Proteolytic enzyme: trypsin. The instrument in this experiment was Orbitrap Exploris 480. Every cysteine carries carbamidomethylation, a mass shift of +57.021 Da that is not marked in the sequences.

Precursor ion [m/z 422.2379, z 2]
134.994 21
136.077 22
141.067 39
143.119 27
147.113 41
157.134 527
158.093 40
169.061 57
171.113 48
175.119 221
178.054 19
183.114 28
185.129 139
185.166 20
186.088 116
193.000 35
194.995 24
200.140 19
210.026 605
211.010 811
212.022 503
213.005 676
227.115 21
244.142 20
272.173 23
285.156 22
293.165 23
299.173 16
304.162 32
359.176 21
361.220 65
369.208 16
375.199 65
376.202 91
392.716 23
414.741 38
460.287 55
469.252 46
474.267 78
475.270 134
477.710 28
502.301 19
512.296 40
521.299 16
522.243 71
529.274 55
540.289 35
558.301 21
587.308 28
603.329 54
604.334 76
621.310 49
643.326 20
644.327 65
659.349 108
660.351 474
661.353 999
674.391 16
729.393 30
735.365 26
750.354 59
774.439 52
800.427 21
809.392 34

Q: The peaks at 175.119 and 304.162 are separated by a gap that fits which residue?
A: The residue matching the gap of 129.043 is glutamate (E), residue mass 129.043.

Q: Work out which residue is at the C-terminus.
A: Arginine (R).

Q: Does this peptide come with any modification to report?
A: Modifications to report: none.

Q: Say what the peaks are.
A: [(157.13, "a2"), (175.12, "y1"), (185.13, "b2"), (659.35, "y6"), (474.27, "y4"), (375.20, "y3"), (158.09, "y1-NH3"), (304.16, "y2")]

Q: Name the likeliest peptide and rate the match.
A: ALGQVAER (0.98)

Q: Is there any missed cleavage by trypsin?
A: None were missed.

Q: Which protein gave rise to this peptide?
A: Malate dehydrogenase (CHLRE_02g145800v5, A0A2K3E3Q0), residues 193 to 200 (not unique: other genes encoding it, 1).